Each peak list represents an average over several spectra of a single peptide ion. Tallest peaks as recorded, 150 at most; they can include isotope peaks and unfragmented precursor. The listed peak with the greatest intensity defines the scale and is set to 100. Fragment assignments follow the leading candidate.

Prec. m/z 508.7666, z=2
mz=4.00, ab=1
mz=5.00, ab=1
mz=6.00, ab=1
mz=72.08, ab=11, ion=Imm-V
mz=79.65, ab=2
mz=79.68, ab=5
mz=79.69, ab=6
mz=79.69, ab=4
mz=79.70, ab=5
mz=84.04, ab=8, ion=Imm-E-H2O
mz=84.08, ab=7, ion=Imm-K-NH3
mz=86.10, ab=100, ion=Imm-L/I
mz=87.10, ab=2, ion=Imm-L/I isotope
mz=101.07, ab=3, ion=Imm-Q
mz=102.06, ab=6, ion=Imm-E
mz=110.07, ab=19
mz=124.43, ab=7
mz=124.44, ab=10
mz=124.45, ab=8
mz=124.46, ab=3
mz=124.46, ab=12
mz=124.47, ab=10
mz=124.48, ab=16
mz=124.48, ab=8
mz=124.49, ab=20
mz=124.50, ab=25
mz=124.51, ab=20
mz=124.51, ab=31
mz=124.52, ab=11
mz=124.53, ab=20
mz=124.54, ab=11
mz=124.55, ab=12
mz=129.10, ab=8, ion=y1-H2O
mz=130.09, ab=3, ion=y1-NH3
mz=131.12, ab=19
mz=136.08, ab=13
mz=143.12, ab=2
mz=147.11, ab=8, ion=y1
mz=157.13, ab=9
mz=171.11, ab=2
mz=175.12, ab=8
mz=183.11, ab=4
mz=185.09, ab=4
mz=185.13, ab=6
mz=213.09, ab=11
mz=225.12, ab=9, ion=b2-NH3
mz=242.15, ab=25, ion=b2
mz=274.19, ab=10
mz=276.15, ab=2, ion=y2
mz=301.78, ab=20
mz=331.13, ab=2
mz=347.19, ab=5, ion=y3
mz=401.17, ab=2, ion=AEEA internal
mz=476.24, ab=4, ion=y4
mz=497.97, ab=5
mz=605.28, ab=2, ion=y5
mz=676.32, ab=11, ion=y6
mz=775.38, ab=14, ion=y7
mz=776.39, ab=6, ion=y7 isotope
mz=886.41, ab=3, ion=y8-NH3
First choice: IQVAEEAEK, 0.99
Calculated monoisotopic mass: 1015.5186 Da; Matched intensity: 39%; Backbone bonds with an ion: 7 of 8; From protein: Phosphoserine aminotransferase (serC, P23721); Residues: 47-55; Species: Escherichia coli; Order taken from the database: I1-Q2

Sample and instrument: This one is from Escherichia coli. Fragmentation used: HCD.